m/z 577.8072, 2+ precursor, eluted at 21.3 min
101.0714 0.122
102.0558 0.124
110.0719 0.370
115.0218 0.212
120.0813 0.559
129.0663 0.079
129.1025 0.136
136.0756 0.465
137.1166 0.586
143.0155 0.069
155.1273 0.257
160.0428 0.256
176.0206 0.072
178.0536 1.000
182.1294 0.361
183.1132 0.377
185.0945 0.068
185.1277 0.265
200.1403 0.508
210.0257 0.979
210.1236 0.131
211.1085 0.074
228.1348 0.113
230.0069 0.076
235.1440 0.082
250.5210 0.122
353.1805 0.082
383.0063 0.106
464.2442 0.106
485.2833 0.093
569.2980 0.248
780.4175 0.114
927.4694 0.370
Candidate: QVFGTHTTQK[+8.0142]
ID confidence: leaning, 75%
Measured neutral mass: 1153.600 Da
What each peak is:
mz,ion
155.13,y1
485.28,y4
780.42,y7
464.24,y8^2
228.13,b2
137.12,y1-H2O
210.12,b2-H2O
211.11,b2-NH3
101.07,a1
200.14,a2
569.30,parent-NH3^2
110.07,imm. H
120.08,imm. F

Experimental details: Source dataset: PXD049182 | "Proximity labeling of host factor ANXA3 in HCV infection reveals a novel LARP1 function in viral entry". Sample details: organism: Homo sapiens; hepatitis C virus; strain: Huh7.5; material: cell lysate streptavidin pull-down; extract: biotinylated proteins, streptavidin enrichment, in-gel trypsin digest. Cleaved with trypsin. Instrument: Q Exactive; fragmentation: HCD.